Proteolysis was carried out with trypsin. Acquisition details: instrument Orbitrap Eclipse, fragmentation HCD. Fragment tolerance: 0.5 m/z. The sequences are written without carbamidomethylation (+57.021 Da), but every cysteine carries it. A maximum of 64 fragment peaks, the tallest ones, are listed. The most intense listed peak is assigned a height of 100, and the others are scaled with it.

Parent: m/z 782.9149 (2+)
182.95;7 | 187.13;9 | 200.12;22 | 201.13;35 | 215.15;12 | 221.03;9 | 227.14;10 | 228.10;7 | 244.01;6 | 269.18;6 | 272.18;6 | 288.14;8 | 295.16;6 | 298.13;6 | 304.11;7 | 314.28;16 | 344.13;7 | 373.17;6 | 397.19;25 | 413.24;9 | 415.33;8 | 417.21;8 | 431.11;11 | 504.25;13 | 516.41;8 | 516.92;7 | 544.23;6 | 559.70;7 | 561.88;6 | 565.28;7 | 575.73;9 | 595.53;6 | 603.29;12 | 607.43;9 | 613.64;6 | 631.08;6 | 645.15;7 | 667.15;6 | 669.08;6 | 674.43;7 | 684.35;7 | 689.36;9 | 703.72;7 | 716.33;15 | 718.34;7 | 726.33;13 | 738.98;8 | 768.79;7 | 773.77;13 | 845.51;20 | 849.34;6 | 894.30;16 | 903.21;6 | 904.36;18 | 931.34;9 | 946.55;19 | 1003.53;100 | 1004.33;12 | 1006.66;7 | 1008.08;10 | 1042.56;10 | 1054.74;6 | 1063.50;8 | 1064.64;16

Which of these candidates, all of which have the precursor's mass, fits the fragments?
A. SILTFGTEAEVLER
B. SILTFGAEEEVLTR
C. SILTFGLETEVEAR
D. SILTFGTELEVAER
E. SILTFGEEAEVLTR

A, sequence SILTFGTEAEVLER. Compare the matched b and y ions: 15 for A, 8 for B, 10 for C, 13 for D and 8 for E.

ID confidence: very strong, 99%
Identified fragments: 201.13: b2, 304.11: y2, 314.28: b3, 397.19: b4-H2O, 415.33: b4, 417.21: y3, 516.41: y4, 716.33: y6, 773.77: precursor-H2O²⁺, 845.51: y7, 849.34: b8, 946.55: y8, 1003.53: y9, 1004.33: y9 M+1